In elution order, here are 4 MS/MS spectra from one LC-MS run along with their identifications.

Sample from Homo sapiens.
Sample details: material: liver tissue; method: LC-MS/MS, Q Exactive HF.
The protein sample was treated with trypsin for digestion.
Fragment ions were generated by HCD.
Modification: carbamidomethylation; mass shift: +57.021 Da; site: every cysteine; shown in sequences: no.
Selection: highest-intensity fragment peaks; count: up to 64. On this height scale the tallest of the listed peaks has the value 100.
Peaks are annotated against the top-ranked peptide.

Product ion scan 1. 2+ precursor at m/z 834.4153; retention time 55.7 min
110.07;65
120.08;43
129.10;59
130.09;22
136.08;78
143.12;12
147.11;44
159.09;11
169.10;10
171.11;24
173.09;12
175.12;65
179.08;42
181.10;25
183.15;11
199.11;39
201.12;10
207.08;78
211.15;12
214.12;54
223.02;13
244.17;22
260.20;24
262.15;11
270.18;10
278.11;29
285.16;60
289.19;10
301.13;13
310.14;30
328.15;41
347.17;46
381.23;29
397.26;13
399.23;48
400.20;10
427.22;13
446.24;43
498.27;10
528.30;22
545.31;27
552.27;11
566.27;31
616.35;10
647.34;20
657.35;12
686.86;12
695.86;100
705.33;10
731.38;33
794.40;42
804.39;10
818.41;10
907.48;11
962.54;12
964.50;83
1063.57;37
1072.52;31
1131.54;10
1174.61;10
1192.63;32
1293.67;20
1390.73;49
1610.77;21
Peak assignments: 147.11 y1 +K, 260.20 y2 +I, 397.26 y3 +H, 528.30 y4 +M, 657.35 y5 +E, 794.40 y6 +H, 907.48 y7 +L, 964.50 y8 +G, 1063.57 y9 +V, 1192.63 y10 +E, 1293.67 y11 +T, 647.34 y11++, 1390.73 y12 +P, 695.86 y12++, 731.38 y13++ +A, 207.08 b1 +[+43.0058]-Y, 278.11 b2 +A, 129.10 y1-H2O, 130.09 y1-NH3, 1174.61 y10-H2O, 686.86 y12-H2O++, 179.08 a1, 347.17 a3, 143.12 int GL-CO, 169.10 int AP, 171.11 int GL, 181.10 int PT-H2O, 199.11 int PT, 270.18 int VGL, 310.14 int PTE-H2O, 328.15 int PTE, 399.23 int EVGL, 427.22 int PTEV, 110.07 Imm-H, 136.08 Imm-Y
Leading candidate: [+43.0058]-YAPTEVGLHEMHIK
Match confidence: 0.99
Chemical formula: C74H114N20O22S; Monoisotopic mass: 1666.8137 Da; Bonds covered: 13 of 13; Protein's organism: Homo sapiens

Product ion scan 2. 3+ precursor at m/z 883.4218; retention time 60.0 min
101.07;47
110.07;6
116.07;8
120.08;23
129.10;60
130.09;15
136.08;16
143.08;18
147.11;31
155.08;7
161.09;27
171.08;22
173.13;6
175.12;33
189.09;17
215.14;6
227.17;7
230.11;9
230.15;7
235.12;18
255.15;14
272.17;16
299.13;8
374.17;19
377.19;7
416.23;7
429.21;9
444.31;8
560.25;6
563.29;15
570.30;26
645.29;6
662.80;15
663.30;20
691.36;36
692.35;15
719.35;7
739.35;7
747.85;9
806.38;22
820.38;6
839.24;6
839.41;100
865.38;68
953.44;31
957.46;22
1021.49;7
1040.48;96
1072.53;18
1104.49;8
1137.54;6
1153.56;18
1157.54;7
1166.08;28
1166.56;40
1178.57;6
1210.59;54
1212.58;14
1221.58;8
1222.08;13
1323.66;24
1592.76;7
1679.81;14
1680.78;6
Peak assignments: 175.12 y1 +R, 272.17 y2 +P, 416.23 y4 +GS, 563.29 y5 +F, 691.36 y6 +Q, 806.38 y7 +D, 953.44 y8 +F, 1040.48 y9 +S, 1153.56 y10 +I, 1210.59 y11 +G, 1323.66 y12 +L, 1592.76 y15 +GPD, 1679.81 y16 +S, 957.46 y18++ +PH, 1021.49 y19++ +K, 1137.54 y21++ +MT, 1166.08 y22++ +G, 189.09 b2 +ST, 374.17 b4 +QG, 662.80 b13++, 719.35 b14++ +L, 747.85 b15++ +G, 255.15 y2-NH3, 1157.54 y22-NH3++, 1221.58 y23-NH3++, 171.08 b2-H2O, 299.13 b3-H2O, 739.35 b15-NH3++, 839.41 b17-NH3++, 161.09 a2, 155.08 int GP, 230.11 int TQ, 230.15 int TK, 235.12 int PH, 101.07 Imm-Q, 110.07 Imm-H, 120.08 Imm-F, 663.30 b13++ iso1, 1222.08 y23-NH3++ iso1
Leading candidate: STQGMTKPHSGPDLGISFDQFGSPR selected as M+1
Match confidence: 0.90
Chemical formula: C114H175N33O38S; Monoisotopic mass: 2646.2496 Da; Bonds covered: 18 of 24; Protein's organism: Homo sapiens

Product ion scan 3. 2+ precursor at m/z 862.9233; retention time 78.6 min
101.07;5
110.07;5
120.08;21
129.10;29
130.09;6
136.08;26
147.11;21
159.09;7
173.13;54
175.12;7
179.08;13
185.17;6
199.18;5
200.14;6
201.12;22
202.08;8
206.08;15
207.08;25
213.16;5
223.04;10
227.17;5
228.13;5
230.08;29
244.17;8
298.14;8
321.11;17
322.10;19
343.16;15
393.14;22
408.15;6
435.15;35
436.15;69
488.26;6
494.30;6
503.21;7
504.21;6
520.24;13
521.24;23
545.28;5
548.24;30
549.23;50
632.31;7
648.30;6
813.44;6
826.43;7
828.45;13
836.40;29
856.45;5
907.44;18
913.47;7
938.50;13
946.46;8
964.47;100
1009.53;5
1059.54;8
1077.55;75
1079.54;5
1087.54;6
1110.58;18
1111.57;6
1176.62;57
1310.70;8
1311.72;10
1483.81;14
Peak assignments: 147.11 y1 +K, 488.26 y4 +HGF, 545.28 y5 +G, 632.31 y6 +S, 836.40 y8 +GF, 907.44 y9 +A, 964.47 y10 +G, 1077.55 y11 +I, 1176.62 y12 +V, 207.08 b1 +[+43.0058]-Y, 322.10 b2 +D, 436.15 b3 +N, 549.23 b4 +I, 648.30 b5 +V, 946.46 b9, 129.10 y1-H2O, 130.09 y1-NH3, 1059.54 y11-H2O, 179.08 a1, 408.15 a3, 521.24 a4, 185.17 int IV-CO, 200.14 int NI-CO, 202.08 int DN-CO, 213.16 int IV, 228.13 int NI, 230.08 int DN, 343.16 int DNI, 110.07 Imm-H, 120.08 Imm-F, 136.08 Imm-Y
Leading candidate: [+43.0058]-YDNIVIGAGFSGHGFK
Match confidence: 0.99
Chemical formula: C79H113N21O23; Monoisotopic mass: 1723.8318 Da; Bonds covered: 13 of 15; Protein's organism: Homo sapiens

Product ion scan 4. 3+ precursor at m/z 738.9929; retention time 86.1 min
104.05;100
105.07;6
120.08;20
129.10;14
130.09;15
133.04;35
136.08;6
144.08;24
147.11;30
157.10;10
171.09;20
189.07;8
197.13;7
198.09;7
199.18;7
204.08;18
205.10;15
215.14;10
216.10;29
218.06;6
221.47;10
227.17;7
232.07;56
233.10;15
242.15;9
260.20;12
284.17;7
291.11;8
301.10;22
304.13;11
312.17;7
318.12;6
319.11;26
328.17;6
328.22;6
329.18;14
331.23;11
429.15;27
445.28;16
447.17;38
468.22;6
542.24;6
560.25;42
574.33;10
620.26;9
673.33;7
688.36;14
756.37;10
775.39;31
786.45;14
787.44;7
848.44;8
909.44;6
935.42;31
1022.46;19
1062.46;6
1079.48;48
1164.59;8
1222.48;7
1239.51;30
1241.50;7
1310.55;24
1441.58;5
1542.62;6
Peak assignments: 147.11 y1 +K, 260.20 y2 +L, 331.23 y3 +A, 445.28 y4 +N, 574.33 y5 +E, 688.36 y6 +N, 775.39 y7 +S, 935.42 y8 +C, 468.22 y8++, 1022.46 y9 +S, 1079.48 y10 +G, 1239.51 y11 +C, 620.26 y11++, 1310.55 y12 +A, 1441.58 y13 +M, 1542.62 y14 +T, 232.07 b2 +[+43.0058]-GM, 319.11 b3 +S, 447.17 b4 +Q, 560.25 b5 +L, 673.33 b6 +I, 129.10 y1-H2O, 130.09 y1-NH3, 1062.46 y10-NH3, 1222.48 y11-NH3, 301.10 b3-H2O, 429.15 b4-H2O, 542.24 b5-H2O, 756.37 b7-H2O, 204.08 a2, 291.11 a3, 197.13 int IT-H2O, 198.09 int SQ-H2O, 199.18 int LI-CO, 215.14 int IT, 216.10 int SQ, 218.06 int CG, 227.17 int LI, 242.15 int QL, 304.13 int TMA, 328.22 int LIT, 329.18 int SQL, 104.05 Imm-M, 133.04 Imm-C(cam)
Leading candidate: [+43.0058]-GMSQLITMACGSCSNENALK
Match confidence: 0.99
Chemical formula: C86H147N27O33S4; Monoisotopic mass: 2213.9537 Da; Bonds covered: 18 of 19; Protein's organism: Homo sapiens